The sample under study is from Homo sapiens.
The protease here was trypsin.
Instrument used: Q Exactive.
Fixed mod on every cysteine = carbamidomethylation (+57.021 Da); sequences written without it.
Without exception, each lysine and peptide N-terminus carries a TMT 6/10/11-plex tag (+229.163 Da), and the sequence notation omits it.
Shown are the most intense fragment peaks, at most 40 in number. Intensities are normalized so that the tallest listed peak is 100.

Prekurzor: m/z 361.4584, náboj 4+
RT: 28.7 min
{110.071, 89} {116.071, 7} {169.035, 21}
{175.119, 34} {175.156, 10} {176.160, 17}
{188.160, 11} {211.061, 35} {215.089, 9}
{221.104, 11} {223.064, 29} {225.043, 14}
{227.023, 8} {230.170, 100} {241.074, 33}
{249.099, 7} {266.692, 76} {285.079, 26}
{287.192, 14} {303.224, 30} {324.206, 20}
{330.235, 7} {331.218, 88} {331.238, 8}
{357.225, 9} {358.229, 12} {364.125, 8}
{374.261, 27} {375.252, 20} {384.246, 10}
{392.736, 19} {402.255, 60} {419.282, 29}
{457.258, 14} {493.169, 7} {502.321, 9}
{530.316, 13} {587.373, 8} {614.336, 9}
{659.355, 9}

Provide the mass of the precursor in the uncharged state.
The m/z less the proton mass (1.00728), all multiplied by 4, is 1441.804 Da.

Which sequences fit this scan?
* TAQEHDKR (confidence 0.99)

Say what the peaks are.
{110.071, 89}[imm H] {116.071, 7}[?] {169.035, 21}[?]
{175.119, 34}[y1] {175.156, 10}[?] {176.160, 17}[?]
{188.160, 11}[?] {211.061, 35}[?] {215.089, 9}[?]
{221.104, 11}[?] {223.064, 29}[?] {225.043, 14}[?]
{227.023, 8}[?] {230.170, 100}[tag ion] {241.074, 33}[?]
{249.099, 7}[?] {266.692, 76}[y2++] {285.079, 26}[?]
{287.192, 14}[?] {303.224, 30}[a1] {324.206, 20}[y3++]
{330.235, 7}[?] {331.218, 88}[b1] {331.238, 8}[?]
{357.225, 9}[?] {358.229, 12}[?] {364.125, 8}[?]
{374.261, 27}[a2] {375.252, 20}[?] {384.246, 10}[b2-H2O]
{392.736, 19}[y4++] {402.255, 60}[b2] {419.282, 29}[?]
{457.258, 14}[y5++] {493.169, 7}[?] {502.321, 9}[a3]
{530.316, 13}[b3] {587.373, 8}[?] {614.336, 9}[?]
{659.355, 9}[b4]

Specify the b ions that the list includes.
b1, b2, b3 and b4.

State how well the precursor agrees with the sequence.
From the calculated m/z, 361.4584, an error of +0.1 ppm follows.